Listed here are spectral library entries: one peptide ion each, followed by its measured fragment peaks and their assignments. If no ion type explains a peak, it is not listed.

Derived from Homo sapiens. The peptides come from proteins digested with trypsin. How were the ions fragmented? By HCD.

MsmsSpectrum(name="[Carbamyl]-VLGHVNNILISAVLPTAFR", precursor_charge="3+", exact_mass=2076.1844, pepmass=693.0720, peak_mz=np.array([120.081, 173.128, 175.119, 199.180, 201.123, 213.159, 227.175, 258.144, 296.166, 389.202, 445.745, 450.245, 502.288, 549.314, 574.297, 591.324, 663.356, 704.408, 777.399, 803.476, 862.492, 874.515, 890.483, 961.546, 1003.567, 1074.630]), intensity=np.array([22, 11, 26, 19, 12, 10, 13, 12, 14, 21, 32, 15, 21, 19, 17, 92, 14, 57, 100, 72, 11, 27, 98, 70, 53, 22]), ion=["Imm-F", "internal-IS-CO", "y1", "internal-IL-CO", "internal-IS", "internal-VL", "internal-IL", "internal-SAV", "y5^2", "b7^2", "b8^2", "b4", "b9^2", "b5", "y5-NH3", "y5", "b6", "y6", "b7", "y7", "a8", "y8", "b8", "y9", "b9", "y10"])
P(correct): 0.99

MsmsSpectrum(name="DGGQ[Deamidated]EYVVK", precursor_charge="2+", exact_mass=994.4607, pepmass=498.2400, peak_mz=np.array([102.056, 129.103, 130.087, 136.077, 145.062, 147.114, 159.077, 173.057, 187.073, 212.068, 230.079, 246.183, 293.115, 316.116, 345.252, 508.316, 619.349, 637.359, 748.393, 766.404, 823.424, 880.447]), intensity=np.array([46, 52, 59, 55, 52, 100, 55, 65, 45, 11, 27, 66, 9, 10, 24, 34, 11, 57, 10, 25, 53, 10]), ion=["Imm-E", "y1-H2O", "y1-NH3", "Imm-Y", "a2", "y1", "internal-GQ[Deamidated]-CO", "b2", "internal-GQ[Deamidated]", "b3-H2O", "b3", "y2", "internal-EY", "internal-GQ[Deamidated]E", "y3", "y4", "y5-H2O", "y5", "y6-H2O", "y6", "y7", "y8"])
P(correct): 0.99

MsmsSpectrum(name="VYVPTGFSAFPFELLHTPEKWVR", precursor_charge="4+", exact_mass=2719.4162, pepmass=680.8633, peak_mz=np.array([120.081, 136.076, 171.113, 175.119, 199.108, 235.144, 238.119, 245.129, 256.129, 263.139, 362.207, 374.171, 403.197, 487.255, 551.302, 588.362, 777.925, 787.079, 814.458, 817.446, 817.946, 820.103, 826.451, 899.987, 915.505, 935.506, 979.020, 1052.563, 1081.065, 1131.589, 1165.651, 1651.898, 1652.899]), intensity=np.array([60, 46, 21, 17, 17, 93, 12, 15, 13, 100, 9, 28, 15, 21, 9, 14, 15, 23, 57, 13, 17, 15, 62, 18, 33, 11, 17, 46, 19, 13, 18, 11, 17]), ion=["Imm-F", "Imm-Y", "internal-PT-CO", "y1", "internal-PT", "a2", "internal-PTG-H2O", "b2-H2O", "internal-PTG", "b2", "b3", "internal-PFE", "internal-PTGF", "internal-PFEL", "y13^3", "y4", "y12^2", "y20^3", "y6", "y13-H2O^2", "y13-H2O^2+i", "y21^3", "y13^2", "y14^2", "y7", "y15^2", "y16^2", "y8", "y18^2", "y19^2", "y9", "y13", "y13+i"])
P(correct): 0.99